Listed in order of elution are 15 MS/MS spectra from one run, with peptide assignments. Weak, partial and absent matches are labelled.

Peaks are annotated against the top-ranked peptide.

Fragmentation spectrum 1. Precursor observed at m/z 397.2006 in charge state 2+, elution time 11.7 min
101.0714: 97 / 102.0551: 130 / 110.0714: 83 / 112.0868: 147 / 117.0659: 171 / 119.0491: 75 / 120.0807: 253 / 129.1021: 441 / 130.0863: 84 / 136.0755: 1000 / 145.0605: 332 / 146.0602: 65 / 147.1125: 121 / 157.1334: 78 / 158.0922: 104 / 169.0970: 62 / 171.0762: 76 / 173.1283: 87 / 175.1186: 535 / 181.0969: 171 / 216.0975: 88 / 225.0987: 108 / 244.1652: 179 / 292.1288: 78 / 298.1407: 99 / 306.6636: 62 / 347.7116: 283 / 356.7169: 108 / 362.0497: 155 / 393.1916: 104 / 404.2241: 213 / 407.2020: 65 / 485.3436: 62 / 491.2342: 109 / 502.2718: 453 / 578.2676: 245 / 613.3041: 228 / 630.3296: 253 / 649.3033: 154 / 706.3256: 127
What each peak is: -
Candidate: unknown
Observed mass: 792.387 Da

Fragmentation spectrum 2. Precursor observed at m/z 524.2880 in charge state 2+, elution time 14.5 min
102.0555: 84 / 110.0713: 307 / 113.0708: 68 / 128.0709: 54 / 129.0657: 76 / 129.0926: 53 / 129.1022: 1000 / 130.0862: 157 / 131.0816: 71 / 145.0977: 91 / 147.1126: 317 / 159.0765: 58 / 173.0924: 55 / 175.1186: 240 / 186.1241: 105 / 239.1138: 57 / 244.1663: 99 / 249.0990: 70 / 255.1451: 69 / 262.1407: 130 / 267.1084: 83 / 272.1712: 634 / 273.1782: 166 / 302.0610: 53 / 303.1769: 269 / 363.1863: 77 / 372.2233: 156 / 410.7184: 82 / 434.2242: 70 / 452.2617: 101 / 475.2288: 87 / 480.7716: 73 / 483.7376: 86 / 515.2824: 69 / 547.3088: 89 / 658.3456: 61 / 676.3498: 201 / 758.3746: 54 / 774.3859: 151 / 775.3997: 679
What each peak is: y_1 147.1126; y_2 262.1407; y_3 363.1863; y_4 434.2242; y_5 547.3088; y_6 676.3498; y_8^2 452.2617; y_9^2 480.7716; b_4 372.2233; y_1-18 129.1022; y_1-17 130.0862; y_6-18 658.3456; b_3-18 255.1451; parent-18^2 515.2824; Imm-E 102.0555
Candidate: SGKVELATDK
Estimated confidence: confident
Bonds covered: 8 of 9 | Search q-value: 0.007 | Observed mass: 1046.561 Da

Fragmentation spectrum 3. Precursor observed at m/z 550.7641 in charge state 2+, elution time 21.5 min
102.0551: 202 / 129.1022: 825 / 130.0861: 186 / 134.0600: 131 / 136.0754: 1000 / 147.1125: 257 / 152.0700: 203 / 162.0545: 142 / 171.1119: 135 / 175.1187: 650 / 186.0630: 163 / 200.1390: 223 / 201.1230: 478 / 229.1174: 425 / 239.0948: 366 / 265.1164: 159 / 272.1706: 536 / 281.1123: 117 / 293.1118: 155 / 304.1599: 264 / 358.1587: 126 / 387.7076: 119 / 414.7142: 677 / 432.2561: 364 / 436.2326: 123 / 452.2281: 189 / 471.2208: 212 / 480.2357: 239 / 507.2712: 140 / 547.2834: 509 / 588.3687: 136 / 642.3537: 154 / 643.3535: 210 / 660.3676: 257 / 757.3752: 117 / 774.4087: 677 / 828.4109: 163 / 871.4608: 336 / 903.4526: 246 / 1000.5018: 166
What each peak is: -
Candidate: unidentified
Observed mass: 1099.514 Da

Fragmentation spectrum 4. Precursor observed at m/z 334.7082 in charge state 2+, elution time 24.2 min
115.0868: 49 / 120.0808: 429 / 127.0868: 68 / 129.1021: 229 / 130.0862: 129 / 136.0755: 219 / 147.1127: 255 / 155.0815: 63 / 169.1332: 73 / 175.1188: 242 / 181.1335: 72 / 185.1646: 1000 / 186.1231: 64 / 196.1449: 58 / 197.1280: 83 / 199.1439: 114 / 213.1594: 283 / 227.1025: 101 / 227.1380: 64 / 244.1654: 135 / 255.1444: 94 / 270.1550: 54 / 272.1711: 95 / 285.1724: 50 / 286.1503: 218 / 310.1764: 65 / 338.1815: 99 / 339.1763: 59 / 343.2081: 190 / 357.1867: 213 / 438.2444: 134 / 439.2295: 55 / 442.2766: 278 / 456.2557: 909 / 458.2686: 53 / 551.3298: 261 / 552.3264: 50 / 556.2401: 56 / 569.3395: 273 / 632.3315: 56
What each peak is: -
Candidate: none found
Observed mass: 667.402 Da

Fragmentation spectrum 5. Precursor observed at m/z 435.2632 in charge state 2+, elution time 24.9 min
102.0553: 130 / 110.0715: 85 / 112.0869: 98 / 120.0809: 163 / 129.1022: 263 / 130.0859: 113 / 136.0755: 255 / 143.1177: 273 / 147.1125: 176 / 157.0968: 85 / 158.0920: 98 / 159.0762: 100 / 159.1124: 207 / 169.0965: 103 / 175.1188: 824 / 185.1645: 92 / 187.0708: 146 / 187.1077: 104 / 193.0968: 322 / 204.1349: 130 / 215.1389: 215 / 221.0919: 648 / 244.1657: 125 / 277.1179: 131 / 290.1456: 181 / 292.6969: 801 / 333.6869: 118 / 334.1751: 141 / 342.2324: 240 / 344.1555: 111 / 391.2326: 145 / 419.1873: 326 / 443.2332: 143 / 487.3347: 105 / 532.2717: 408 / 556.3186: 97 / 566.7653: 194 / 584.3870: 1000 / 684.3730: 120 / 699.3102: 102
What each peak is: y_1 175.1188; y_4 487.3347; y_5 584.3870; y_5^2 292.6969; y_6^2 342.2324; b_2 187.0708; y_1-17 158.0920; y_7-17^2 391.2326; a_2 159.0762; Imm-R-17 112.0869
Candidate: ADVPAIKR
Estimated confidence: likely
Observed mass: 868.512 Da

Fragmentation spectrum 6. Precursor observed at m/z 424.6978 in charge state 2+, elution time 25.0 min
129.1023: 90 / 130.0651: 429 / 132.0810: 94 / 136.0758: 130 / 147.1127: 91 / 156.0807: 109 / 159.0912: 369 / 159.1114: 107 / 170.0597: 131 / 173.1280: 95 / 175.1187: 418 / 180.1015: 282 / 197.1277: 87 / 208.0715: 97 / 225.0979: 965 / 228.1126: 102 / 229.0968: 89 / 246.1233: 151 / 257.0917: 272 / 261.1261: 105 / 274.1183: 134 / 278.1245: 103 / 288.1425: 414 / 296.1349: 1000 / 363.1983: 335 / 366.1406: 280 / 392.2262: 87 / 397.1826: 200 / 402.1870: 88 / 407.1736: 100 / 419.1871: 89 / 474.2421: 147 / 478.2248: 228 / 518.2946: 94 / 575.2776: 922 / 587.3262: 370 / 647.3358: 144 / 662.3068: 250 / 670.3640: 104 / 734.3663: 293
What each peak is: y_1 175.1187; y_4 478.2248; y_5 575.2776; y_5^2 288.1425; y_6 662.3068; b_2 274.1183; a_2 246.1233; Imm-W 159.0912
Candidate: WSPSTDR
Estimated confidence: probable
Bonds covered: 4 of 6 | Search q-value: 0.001 | Observed mass: 847.381 Da

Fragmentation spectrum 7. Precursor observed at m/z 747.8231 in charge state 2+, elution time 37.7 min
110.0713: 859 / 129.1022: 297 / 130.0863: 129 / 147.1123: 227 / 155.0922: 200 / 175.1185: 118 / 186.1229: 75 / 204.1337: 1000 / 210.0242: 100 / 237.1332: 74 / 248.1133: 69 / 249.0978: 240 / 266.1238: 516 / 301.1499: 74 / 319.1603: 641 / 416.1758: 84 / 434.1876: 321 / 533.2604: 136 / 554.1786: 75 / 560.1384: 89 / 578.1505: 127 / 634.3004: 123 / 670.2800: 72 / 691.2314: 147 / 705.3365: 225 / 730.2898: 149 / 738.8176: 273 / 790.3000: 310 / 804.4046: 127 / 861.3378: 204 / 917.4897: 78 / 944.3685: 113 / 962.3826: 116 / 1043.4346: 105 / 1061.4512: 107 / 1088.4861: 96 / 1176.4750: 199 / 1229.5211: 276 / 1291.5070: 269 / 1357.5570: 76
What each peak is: -
Candidate: no reliable match
Observed mass: 1493.632 Da

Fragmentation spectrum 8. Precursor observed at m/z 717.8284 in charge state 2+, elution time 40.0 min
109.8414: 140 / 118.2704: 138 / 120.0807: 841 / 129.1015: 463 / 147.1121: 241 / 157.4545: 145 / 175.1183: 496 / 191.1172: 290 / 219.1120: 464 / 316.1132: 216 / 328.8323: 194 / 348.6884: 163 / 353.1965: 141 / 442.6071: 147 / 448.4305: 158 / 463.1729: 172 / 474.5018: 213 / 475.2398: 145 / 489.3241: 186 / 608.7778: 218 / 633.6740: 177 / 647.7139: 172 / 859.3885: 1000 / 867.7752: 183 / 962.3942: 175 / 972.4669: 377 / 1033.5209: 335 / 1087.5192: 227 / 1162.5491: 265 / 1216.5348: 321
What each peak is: y_1 175.1183; y_7 859.3885; y_8 972.4669; y_9 1087.5192; y_10 1216.5348; y_10^2 608.7778; b_2 219.1120; a_2 191.1172; int. AED 316.1132; Imm-F 120.0807
Candidate: FAEDLSTEETHR
Estimated confidence: probable
Bonds covered: 5 of 11 | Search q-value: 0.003 | Observed mass: 1433.642 Da

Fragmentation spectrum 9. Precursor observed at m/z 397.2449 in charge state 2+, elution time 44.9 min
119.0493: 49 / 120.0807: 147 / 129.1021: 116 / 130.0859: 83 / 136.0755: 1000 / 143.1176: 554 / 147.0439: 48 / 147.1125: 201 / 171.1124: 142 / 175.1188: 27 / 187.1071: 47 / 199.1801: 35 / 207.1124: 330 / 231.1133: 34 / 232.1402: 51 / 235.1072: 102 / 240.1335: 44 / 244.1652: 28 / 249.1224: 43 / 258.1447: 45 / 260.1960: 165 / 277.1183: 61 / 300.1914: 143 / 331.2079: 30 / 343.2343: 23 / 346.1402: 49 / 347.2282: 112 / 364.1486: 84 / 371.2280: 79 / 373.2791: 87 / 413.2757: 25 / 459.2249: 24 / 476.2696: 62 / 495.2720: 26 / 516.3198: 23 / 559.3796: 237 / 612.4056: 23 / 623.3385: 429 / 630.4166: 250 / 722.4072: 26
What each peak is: y_1 147.1125; y_2 260.1960; y_3 373.2791; y_5 559.3796; y_6 630.4166; b_2 235.1072; y_1-18 129.1021; y_1-17 130.0859; y_6-18 612.4056; a_2 207.1124; int. SV 187.1071; int. ASV-18 240.1335; int. ASV 258.1447; int. SVL 300.1914; int. ASVL 371.2280; int. SVLI 413.2757; Imm-Y 136.0755
Candidate: YASVLIK
Estimated confidence: probable
Bonds covered: 5 of 6 | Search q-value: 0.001 | Observed mass: 792.475 Da

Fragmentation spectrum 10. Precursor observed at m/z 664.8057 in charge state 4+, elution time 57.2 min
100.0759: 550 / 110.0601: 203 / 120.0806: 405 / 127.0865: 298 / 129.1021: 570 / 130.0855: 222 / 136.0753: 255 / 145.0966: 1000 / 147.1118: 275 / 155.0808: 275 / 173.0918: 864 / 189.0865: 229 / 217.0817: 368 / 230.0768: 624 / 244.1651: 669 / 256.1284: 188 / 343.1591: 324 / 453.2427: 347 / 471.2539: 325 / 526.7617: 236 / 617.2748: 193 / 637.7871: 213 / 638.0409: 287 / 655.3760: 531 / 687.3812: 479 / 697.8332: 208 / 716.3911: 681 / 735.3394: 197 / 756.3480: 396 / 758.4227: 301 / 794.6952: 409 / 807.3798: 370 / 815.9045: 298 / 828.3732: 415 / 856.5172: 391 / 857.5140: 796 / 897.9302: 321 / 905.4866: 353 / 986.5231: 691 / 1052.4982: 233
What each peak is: -
Candidate: unidentified
Observed mass: 2655.194 Da

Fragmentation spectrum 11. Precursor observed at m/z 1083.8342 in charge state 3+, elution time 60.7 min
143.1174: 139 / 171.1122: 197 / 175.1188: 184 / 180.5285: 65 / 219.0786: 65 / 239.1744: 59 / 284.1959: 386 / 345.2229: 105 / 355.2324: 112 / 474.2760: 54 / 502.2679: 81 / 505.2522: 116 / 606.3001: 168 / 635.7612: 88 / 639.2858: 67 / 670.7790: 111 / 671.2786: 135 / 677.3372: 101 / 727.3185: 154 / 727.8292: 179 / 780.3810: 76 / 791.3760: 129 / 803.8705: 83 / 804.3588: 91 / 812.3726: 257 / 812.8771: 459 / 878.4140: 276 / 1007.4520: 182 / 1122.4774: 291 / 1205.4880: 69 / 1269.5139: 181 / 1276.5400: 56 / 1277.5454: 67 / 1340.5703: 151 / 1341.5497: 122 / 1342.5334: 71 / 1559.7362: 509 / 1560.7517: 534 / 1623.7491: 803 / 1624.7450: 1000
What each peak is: -
Candidate: none found
Observed mass: 3248.481 Da

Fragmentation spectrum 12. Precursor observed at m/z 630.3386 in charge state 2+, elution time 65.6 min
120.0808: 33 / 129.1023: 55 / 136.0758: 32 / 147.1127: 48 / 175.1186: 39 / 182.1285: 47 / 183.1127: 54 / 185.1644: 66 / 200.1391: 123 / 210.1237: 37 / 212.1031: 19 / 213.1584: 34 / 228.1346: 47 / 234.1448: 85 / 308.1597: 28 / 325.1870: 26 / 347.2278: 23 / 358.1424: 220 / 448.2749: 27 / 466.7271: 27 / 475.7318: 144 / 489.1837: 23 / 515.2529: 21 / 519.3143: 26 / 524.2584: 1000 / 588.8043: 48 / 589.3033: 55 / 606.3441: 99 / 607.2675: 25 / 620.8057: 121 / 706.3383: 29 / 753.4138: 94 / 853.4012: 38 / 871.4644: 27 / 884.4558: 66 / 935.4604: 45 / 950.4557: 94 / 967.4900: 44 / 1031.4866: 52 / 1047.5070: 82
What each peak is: y_1 175.1186; y_6 706.3383; y_7 853.4012; y_8 950.4557; y_8^2 475.7318; y_9 1047.5070; y_9^2 524.2584; b_2 213.1584; y_8-18^2 466.7271; y_9-18^2 515.2529; a_2 185.1644; Imm-F 120.0808
Candidate: LVPPFTEETAR
Estimated confidence: likely
Observed mass: 1258.663 Da
Apparently also in the isolation window: QVM(+15.99)MFSATLSK, charge 2, m/z 629.81; its peaks: y_1 147.1127; b_2 228.1346; y_2 234.1448; y_3 347.2278; y_4 448.2749; y_5 519.3143; y_6 606.3441; y_7 753.4138; y_8 884.4558; y_9 1031.4866

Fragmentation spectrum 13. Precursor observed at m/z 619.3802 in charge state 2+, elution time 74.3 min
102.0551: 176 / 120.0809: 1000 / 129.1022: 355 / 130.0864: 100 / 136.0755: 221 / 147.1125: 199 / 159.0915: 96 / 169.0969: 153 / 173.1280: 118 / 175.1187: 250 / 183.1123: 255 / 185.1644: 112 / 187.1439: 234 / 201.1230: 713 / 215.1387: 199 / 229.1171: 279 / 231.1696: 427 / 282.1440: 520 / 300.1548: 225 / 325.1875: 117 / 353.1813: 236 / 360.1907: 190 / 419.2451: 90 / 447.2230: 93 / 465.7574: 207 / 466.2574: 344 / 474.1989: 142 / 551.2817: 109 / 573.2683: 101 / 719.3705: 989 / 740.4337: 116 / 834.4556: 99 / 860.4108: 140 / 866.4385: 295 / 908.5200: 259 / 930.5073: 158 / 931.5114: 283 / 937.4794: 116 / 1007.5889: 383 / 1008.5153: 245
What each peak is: y_2 231.1696; b_7 740.4337; b_8^2 419.2451; b_9 908.5200; b_10 1007.5889; Imm-E 102.0551
Candidate: LKNGVVEPAVLV
Estimated confidence: likely
Observed mass: 1236.746 Da

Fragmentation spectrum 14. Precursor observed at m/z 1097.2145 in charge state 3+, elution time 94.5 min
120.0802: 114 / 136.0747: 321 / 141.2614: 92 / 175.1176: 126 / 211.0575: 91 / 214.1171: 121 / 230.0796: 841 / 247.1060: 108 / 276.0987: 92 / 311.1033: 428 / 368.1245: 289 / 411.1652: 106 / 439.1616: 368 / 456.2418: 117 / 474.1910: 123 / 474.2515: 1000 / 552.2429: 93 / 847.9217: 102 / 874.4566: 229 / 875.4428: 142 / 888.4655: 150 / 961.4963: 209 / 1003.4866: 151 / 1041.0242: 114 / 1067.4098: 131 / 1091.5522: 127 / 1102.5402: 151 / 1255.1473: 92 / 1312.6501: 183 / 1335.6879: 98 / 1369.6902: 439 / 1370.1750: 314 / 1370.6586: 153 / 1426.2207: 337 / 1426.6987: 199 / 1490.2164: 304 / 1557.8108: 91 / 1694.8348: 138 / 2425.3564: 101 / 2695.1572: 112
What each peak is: y_4 474.2515; y_8 874.4566; y_9 1003.4866; y_10 1102.5402; y_15 1694.8348; y_15^2 847.9217; y_19^2 1041.0242; y_25^2 1369.6902; y_26^2 1426.2207; b_2 311.1033; b_3 368.1245; b_4 439.1616; b_5 552.2429; y_4-18 456.2418; y_12-17 1312.6501; y_16-18^2 888.4655; b_2-64 247.1060; a_4 411.1652; int. M(+15.99)GA 276.0987; Imm-Y 136.0747
Candidate: YM(+15.99)GAIDDNTLVVTSVHDLQVVEEGTIPTEK
Estimated confidence: probable
Bonds covered: 10 of 29 | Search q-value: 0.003 | Observed mass: 3288.622 Da

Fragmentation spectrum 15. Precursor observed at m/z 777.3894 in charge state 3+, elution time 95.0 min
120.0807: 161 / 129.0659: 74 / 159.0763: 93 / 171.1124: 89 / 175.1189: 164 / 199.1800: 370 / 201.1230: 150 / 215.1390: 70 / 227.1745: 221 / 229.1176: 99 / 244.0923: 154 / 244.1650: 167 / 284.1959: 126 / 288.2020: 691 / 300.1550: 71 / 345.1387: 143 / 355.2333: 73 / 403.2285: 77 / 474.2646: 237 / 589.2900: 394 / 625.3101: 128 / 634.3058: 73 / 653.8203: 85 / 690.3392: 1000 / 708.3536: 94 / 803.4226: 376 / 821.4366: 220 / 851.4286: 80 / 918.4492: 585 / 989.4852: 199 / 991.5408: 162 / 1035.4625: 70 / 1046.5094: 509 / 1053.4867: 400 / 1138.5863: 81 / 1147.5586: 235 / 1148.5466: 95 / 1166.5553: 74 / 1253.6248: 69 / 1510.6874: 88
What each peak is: -
Candidate: unknown
Observed mass: 2329.146 Da

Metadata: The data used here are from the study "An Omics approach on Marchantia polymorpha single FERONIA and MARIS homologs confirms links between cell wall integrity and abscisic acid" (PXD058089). This sample is of Marchantia polymorpha origin. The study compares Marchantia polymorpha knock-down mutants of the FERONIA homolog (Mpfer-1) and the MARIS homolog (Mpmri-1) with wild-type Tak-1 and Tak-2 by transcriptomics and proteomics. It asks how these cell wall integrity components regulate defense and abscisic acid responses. Sample conditions: run type: fraction series; material: thallus with rhizoids; pooled conditions: Tak-1, Tak-2, Mpfer-1, Mpmri-1; extract: strong cation exchange fractionation; fraction: SCX fraction 7. Proteins were cut into peptides with trypsin. Run on Q Exactive Plus, fragmented with HCD.